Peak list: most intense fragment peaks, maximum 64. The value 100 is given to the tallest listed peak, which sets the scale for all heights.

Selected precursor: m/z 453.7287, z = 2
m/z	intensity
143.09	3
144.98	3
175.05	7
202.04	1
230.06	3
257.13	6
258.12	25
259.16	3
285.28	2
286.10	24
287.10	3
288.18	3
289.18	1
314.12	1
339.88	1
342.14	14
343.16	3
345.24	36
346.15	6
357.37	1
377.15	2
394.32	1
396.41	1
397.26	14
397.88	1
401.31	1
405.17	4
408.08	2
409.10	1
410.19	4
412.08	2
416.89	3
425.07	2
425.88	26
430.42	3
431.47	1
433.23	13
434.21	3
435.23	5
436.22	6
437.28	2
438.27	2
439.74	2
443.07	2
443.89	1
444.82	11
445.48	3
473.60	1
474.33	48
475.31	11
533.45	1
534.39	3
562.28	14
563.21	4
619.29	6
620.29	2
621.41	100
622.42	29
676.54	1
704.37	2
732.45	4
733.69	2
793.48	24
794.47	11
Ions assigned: 175.05: a2, 286.10: b3-18, 405.17: a4, 433.23: b4, 434.21: b4+i, 444.82: precursor-18^2, 474.33: y3, 475.31: y3+i, 704.37: y5
Peptide call: DSTEMR(+6)R(+6) 60%

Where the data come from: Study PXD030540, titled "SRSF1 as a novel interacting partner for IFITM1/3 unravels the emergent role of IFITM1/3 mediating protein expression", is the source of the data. The sample was obtained from Homo sapiens. Streptavidin pull-down of SBP-IFITM1 or empty SBP vector from SILAC-labelled SiHa cells; light and heavy eluates mixed; FASP trypsin digestion; C18 desalting; nano-LC C18 (50 cm) Orbitrap Elite Top20 DDA. Conditions of this sample: strain: SiHa; material: cell lysate streptavidin pull-down eluate; time: 24 h after transfection; extract: streptavidin affinity purification; silac mix: SBP-IFITM1 pull-down vs SBP-empty vector pull-down. Cleaved with trypsin. These are CID spectra acquired on LTQ Orbitrap Elite. MS2 resolution: low (0.5 m/z tolerance).